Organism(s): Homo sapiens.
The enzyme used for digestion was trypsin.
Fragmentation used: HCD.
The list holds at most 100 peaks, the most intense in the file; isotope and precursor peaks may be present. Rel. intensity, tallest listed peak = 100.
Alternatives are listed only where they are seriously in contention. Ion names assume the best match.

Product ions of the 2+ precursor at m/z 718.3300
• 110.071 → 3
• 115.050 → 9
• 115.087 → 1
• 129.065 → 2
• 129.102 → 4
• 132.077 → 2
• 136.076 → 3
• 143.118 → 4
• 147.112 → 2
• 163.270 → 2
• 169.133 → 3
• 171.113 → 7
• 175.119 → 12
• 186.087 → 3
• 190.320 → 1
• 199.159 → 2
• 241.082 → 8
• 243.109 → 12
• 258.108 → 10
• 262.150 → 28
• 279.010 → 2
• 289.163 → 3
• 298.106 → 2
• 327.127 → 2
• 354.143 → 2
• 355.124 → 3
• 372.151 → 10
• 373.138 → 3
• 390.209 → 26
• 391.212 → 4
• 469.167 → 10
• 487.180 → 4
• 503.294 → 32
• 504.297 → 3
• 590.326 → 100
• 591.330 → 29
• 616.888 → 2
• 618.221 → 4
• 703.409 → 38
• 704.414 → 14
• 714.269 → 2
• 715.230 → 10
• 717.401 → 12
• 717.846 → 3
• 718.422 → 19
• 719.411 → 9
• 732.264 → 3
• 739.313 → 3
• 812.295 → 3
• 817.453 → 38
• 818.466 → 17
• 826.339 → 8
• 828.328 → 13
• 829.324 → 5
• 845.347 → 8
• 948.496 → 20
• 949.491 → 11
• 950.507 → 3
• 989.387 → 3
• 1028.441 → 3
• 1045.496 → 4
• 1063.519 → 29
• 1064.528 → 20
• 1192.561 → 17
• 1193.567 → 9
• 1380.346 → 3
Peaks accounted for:
| m/z | ion |
|---|---|
| 175.119 | y1 |
| 262.150 | y2 |
| 390.209 | y3 |
| 503.294 | y4 |
| 590.326 | y5 |
| 703.409 | y6 |
| 817.453 | y7 |
| 948.496 | y8 |
| 1063.519 | y9 |
| 1192.561 | y10 |
| 115.050 | b2 |
| 243.109 | b3 |
| 372.151 | b4 |
| 487.180 | b5 |
| 618.221 | b6 |
| 732.264 | b7 |
| 845.347 | b8 |
| 354.143 | b4-H2O |
| 355.124 | b4-NH3 |
| 469.167 | b5-H2O |
| 715.230 | b7-NH3 |
| 1028.441 | b10-NH3 |
| 186.087 | internal GQ |
| 258.108 | internal QE |
| 373.138 | internal QED |
| 391.212 | y3 13C |
| 504.297 | y4 13C |
| 591.330 | y5 13C |
| 704.414 | y6 13C |
| 949.491 | y8 13C |
| 1064.528 | y9 13C |
| 1193.567 | y10 13C |
Proposed peptide: GGQEDMNLSLQSR as its M+1 isotope [90%]
Mods: none
Chemical formula: C56H95N19O23S
Bond coverage: 11 of 12
Observed mass: 1434.645 Da (M+1 peak)
Order taken from the database: none